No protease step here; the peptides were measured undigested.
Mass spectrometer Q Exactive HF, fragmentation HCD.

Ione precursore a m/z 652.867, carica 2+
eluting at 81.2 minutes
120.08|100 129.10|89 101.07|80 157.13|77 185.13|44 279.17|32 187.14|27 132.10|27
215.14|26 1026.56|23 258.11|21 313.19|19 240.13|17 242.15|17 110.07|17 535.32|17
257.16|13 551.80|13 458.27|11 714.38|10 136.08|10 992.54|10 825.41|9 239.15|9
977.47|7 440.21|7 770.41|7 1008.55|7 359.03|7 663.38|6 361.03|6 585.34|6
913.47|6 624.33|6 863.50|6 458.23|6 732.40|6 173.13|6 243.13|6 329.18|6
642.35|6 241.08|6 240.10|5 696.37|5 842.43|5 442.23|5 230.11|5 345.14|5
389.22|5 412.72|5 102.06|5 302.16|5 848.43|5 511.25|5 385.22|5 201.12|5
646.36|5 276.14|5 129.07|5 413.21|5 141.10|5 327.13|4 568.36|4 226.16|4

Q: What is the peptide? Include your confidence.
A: ALQESLQKQFL
Reliability: 99%

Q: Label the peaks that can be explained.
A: y1 132.10, y2 279.17, y4 535.32, y5 663.38, y7 863.50, y8 992.54, b2 185.13, b3 313.19, b4 442.23, b6 642.35, b7 770.41, b9 1026.56, y3-H2O 389.22, y5-NH3 646.36, y9-H2O²⁺ 551.80, b5-H2O 511.25, b6-H2O 624.33, b9-H2O 1008.55, a2 157.13, int. SL-CO 173.13, int. SL 201.12, int. QE-CO 230.11, int. QE-H2O 240.10, int. LQ 242.15, int. QK 257.16, int. QE 258.11, int. QF 276.14, int. QES-H2O 327.13, int. SLQ 329.18, int. QES 345.14, int. QKQ 385.22, int. LQES 458.23, imm Q 101.07, imm E 102.06, imm F 120.08

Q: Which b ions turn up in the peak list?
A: b2, b3, b4, b6, b7 and b9.

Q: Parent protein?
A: Phospholipid-transporting ATPase VD (ATP10D, Q9P241), residues 1007 to 1017.

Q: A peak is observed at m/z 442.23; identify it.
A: m/z 442.23 is due to b4, that is, the first 4 residues (ALQE), charge 1+.

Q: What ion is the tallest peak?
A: The annotation at m/z 120.08 is imm F, which stands for the immonium ion of phenylalanine.